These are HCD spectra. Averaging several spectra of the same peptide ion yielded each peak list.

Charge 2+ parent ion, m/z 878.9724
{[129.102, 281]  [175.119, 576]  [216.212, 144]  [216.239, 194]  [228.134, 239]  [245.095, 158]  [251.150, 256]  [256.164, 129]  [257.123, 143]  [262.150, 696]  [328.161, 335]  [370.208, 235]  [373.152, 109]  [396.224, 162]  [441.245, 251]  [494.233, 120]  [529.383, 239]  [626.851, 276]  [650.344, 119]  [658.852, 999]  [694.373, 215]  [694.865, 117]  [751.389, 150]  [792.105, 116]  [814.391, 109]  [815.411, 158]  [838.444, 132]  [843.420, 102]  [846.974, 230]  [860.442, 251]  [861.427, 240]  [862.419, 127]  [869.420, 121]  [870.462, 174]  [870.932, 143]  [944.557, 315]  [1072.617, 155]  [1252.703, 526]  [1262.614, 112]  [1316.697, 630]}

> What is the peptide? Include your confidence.
AAINAPM[Oxidation]QGTAADIIKR
Conf.: confident, 99%

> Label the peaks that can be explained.
175.119: y_1
228.134: int. IN
245.095: int. PM[Oxidation]
256.164: b_3
370.208: b_4
373.152: int. PM[Oxidation]Q
396.224: int. INAP
441.245: b_5
529.383: y_4
626.851: y_12-CH4SO(2+)
650.344: y_12-NH3(2+)
658.852: y_12(2+)
694.373: y_13(2+)
694.865: y_13(2+) 13C
751.389: y_14(2+)
846.974: parent-CH4SO(2+)
870.462: parent-NH3(2+)
944.557: y_9
1072.617: y_10
1252.703: y_12-CH4SO
1316.697: y_12

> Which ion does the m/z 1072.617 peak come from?
Peak at m/z 1072.617, assigned y_10: the last 10 residues (QGTAADIIKR), charge 1+.

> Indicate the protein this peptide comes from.
DNA polymerase I (polA, P00582), residues 842 to 858.